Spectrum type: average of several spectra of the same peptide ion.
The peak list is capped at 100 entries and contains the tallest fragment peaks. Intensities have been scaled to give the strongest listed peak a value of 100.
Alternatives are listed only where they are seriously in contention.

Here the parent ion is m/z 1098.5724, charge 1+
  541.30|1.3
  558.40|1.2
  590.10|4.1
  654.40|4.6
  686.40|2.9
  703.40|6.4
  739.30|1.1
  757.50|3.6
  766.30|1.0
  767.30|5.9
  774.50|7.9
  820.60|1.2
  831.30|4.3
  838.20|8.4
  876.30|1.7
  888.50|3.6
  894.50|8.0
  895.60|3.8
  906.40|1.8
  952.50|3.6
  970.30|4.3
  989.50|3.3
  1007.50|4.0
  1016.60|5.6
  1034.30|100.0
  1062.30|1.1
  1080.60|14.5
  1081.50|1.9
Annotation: y9 at 757.50, y10 at 894.50, b9 at 838.20, parent-H2O at 1080.60, y10 M+1 at 895.60
Best match: M(+15.99)GHAGAIIAGGK
Match probability: 99%
Mods: oxidation on M1
Chemical formula: C46H79N15O14S
Theoretical neutral mass: 1097.5652 Da
Explained intensity: 18%
Bonds covered: 3 of 11
Organism: Escherichia coli
Order taken from the database: M1-G2, A4-A9, G10-K12

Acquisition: Species: Escherichia coli. The experiment used CID for fragmentation. Fragment masses are of low resolution, good to about 0.5 m/z.